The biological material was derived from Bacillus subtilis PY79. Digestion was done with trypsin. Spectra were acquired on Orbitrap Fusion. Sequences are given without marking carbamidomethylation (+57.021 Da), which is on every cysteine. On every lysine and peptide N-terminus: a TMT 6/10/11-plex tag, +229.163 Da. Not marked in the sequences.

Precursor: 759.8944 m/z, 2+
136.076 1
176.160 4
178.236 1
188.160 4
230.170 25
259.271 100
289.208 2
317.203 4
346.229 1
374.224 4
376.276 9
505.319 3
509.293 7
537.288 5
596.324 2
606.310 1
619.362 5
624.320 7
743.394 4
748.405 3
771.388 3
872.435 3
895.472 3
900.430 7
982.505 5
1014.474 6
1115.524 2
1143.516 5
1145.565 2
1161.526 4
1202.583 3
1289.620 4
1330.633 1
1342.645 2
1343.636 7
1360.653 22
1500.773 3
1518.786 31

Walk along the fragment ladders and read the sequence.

Precursor at m/z 759.8944 and 2+, hence neutral mass 1517.774 Da.

We read the y series from the C-terminus, starting from water plus a proton (19.018):
y1 376.276: +357.258 = K(+229.16)
y2 505.319: +129.043 = E
y3 619.362: +114.043 = N
y4 748.405: +129.043 = E
y5 895.472: +147.067 = F
y6 982.505: +87.033 = S
y7 1145.565: +163.060 = Y
y8 1202.583: +57.018 = G
Beyond the last y ion, up to the whole peptide (MH+): 316.20 = S with the terminal +229.16

b ions read from the N-terminal end; the starting point is a proton (1.007):
b1 317.203: +316.196 = S with the terminal +229.16
b2 374.224: +57.021 = G
b3 537.288: +163.064 = Y
b4 624.320: +87.032 = S
b5 771.388: +147.068 = F
b6 900.430: +129.042 = E
b7 1014.474: +114.044 = N
b8 1143.516: +129.042 = E
MH+ less water exceeds the last b ion by 357.25, corresponding to K(+229.16)

We match the spectrum to SGYSFENEK, calculated mass 1517.777 Da.

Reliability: confident
Assignments: imm(Y) at 136.076, tag ion at 230.170, a1 at 289.208, b1 at 317.203, a2 at 346.229, b2 at 374.224, y1 at 376.276, y2 at 505.319, a3 at 509.293, b3 at 537.288, a4 at 596.324, b4-H2O at 606.310, y3 at 619.362, b4 at 624.320, a5 at 743.394, y4 at 748.405, b5 at 771.388, a6 at 872.435, y5 at 895.472, b6 at 900.430, y6 at 982.505, b7 at 1014.474, a8 at 1115.524, b8 at 1143.516, y7 at 1145.565, y8 at 1202.583, prec at 1518.786